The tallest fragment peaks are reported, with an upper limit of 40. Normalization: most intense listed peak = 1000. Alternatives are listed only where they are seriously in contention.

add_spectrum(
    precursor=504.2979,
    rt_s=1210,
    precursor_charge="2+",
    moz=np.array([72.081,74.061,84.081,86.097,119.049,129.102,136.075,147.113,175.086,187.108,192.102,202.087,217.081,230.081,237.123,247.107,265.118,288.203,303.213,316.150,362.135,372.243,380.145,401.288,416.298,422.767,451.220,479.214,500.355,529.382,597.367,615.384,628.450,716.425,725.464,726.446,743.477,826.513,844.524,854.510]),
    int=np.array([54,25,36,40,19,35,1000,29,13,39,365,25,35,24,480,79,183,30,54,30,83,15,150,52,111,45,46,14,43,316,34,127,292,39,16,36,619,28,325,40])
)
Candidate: YTDVLLRK
Estimated probability: 99%
Elemental formula: C46H78N12O13; Theoretical neutral mass: 1006.5811 Da; Explained intensity: 83%; From protein: Cullin-1 (SMACR_07196, A0A8S8ZRM1); Position in protein: 425-432; Taxon: Sordaria macrospora; Precursor neutral mass: 1006.581 Da; Residues the ladder does not order: none
Fragment assignments: imm. V = 72.081, imm. T = 74.061, imm. K-17 = 84.081, imm. L/I = 86.097, y1-18 = 129.102, imm. Y = 136.075, y1 = 147.113, internal TD = 217.081, a2 = 237.123, b2-18 = 247.107, b2 = 265.118, y2 = 303.213, internal TDV = 316.150, b3-18 = 362.135, y6(2+) = 372.243, b3 = 380.145, y3 = 416.298, y7(2+) = 422.767, a4 = 451.220, b4 = 479.214, y4 = 529.382, y5 = 628.450, y6-18 = 725.464, y6-17 = 726.446, y6 = 743.477, y7-18 = 826.513, y7 = 844.524

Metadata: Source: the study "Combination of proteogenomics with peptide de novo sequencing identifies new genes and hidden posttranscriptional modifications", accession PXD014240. This one is from Sordaria macrospora. Recorded for this sample: strain: R19027 (wild type); genotype: wild type; genome: PRJNA391581; material: mycelium; time: 7 days; medium: BMM liquid medium; method: trypsin digestion, pH 8. Digested with trypsin.